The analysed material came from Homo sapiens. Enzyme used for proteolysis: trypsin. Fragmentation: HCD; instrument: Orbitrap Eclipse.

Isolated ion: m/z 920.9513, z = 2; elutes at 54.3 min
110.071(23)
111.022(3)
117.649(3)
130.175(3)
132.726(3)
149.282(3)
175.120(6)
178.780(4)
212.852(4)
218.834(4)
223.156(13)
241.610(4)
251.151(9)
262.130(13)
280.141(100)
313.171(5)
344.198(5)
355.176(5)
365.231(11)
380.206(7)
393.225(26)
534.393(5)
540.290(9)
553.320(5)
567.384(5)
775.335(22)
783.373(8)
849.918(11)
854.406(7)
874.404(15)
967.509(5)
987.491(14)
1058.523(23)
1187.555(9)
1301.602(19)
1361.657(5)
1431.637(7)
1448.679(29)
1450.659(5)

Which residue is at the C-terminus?
Arginine, i.e. R.

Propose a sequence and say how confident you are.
{"AAHIFNEALVC[Cysteinyl]HQIR": "good"}

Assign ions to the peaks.
280.141 is b3+, 1448.679 is y11+, 393.225 is b4+, 1058.523 is y8+, 110.071 is Imm-H, 775.335 is y5+, 1301.602 is y10+, 874.404 is y6+, 987.491 is y7+, 262.130 is b3-H2O+, 223.156 is internal HI-CO, 849.918 is y13++, 365.231 is a4+, 540.290 is b5+, 1187.555 is y9+, 251.151 is internal HI, 783.373 is b7+, 854.406 is b8+, 1431.637 is y11-NH3+, 175.120 is y1+, 553.320 is y4+, 967.509 is b9+

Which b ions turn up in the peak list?
b3, b4, b5, b7, b8 and b9.

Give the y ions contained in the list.
y1, y4, y5, y6, y7, y8, y9, y10, y11 and y13.

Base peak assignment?
It is b3+ at m/z 280.141: the first 3 residues (AAH), charge 1+.